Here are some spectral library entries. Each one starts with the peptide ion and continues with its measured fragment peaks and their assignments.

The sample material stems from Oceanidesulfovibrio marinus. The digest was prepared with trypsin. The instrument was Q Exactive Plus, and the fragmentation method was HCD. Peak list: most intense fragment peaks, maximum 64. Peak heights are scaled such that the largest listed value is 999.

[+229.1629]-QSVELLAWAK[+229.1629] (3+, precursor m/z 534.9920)
102.0552; 35 imm(E)
115.0867; 25
132.0808; 67
149.0447; 169
159.0915; 689 imm(W)
167.0552; 136
170.0600; 65
187.0863; 72
220.5828; 26
221.0841; 40
223.0634; 61
226.1183; 92
230.1284; 91 internal AW-CO
230.1700; 130 whole tag
239.0948; 72
258.1234; 108 internal AW
258.6706; 27
272.6678; 35
279.1334; 172
281.0501; 159
299.0612; 999
308.6856; 210 y3-NH3(2+)
317.1991; 90 y3(2+)
337.1886; 64
341.0172; 27
343.2535; 22
344.9755; 80
358.2283; 27 b1
359.0278; 109
366.2173; 51
374.7308; 147
375.2729; 26
376.2750; 671 y1
393.7307; 103
415.0358; 323
444.3013; 42
445.2595; 58 b2
446.3057; 29
447.3122; 869 y2
450.2745; 40
503.1068; 68
523.3439; 161
544.3286; 91 b3
557.3862; 117
633.3915; 535 y3
645.3767; 28 a4
651.4022; 55
670.4703; 78
672.3705; 23
673.3713; 666 b4
692.3812; 40
704.4286; 269 y4
739.4910; 69
748.4559; 76
757.5022; 45
758.4612; 44 a5
785.4518; 23
786.4553; 702 b5
791.4524; 23
817.5119; 25 y5
840.5375; 34
858.5488; 22
899.5391; 168 b6
970.5760; 211 b7
Reliability: 99%